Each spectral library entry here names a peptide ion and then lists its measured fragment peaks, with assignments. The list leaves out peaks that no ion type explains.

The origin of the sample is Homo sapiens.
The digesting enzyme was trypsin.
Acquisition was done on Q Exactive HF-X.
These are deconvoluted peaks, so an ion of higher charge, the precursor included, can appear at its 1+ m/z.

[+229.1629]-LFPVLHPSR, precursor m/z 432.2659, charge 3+
(110.072,740) (immonium H)
(112.087,22) (immonium R-NH3)
(120.081,114) (immonium F)
(157.098,17) (PS-CO internal)
(158.093,43) (y1-NH3)
(169.134,30) (PV-CO internal)
(175.119,333) (y1)
(180.106,11) (y3²⁺)
(185.093,31) (PS internal)
(197.129,24) (PV internal)
(223.156,28) (LH-CO internal)
(230.171,173) (whole tag)
(235.120,81) (HP internal)
(245.125,64) (y2-NH3)
(248.636,68) (y4²⁺)
(251.151,69) (LH internal)
(262.152,45) (y2)
(315.260,113) (a1)
(341.195,75) (y3-H2O)
(342.178,163) (y3-NH3)
(343.255,414) (b1)
(359.205,662) (y3)
(462.329,105) (a2)
(478.253,18) (y4-H2O)
(479.237,20) (y4-NH3)
(490.324,999) (b2)
(496.264,190) (y4)
(587.377,106) (b3)
(609.348,151) (y5)
(658.451,140) (a4)
(686.446,271) (b4)
(708.416,24) (y6)
(771.535,37) (a5)
(799.530,52) (b5)
(805.471,46) (y7)
Confidence in the match: 99%

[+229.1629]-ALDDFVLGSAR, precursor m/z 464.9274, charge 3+
(112.087,19) (immonium R-NH3)
(120.081,468) (immonium F)
(158.093,83) (y1-NH3)
(159.077,23) (SA internal)
(171.113,27) (LG internal)
(175.119,188) (y1)
(185.165,29) (VL-CO internal)
(213.160,11) (VL internal)
(229.130,62) (y2-NH3)
(230.171,126) (whole tag)
(240.135,15) (LGS-H2O internal)
(246.157,23) (y2)
(258.146,31) (LGS internal)
(273.213,29) (a1)
(301.208,90) (b1)
(316.162,32) (y3-NH3)
(333.189,45) (y3)
(372.200,24) (y4-H2O)
(373.184,61) (y4-NH3)
(386.297,14) (a2)
(390.210,469) (y4)
(414.293,62) (b2)
(485.284,12) (y5-H2O)
(486.267,33) (y5-NH3)
(503.295,466) (y5)
(529.320,147) (b3)
(602.364,73) (y6)
(644.347,999) (b4)
(763.421,124) (a5)
(791.416,245) (b5)
(862.489,20) (a6)
(890.485,34) (b6)
Confidence in the match: 99%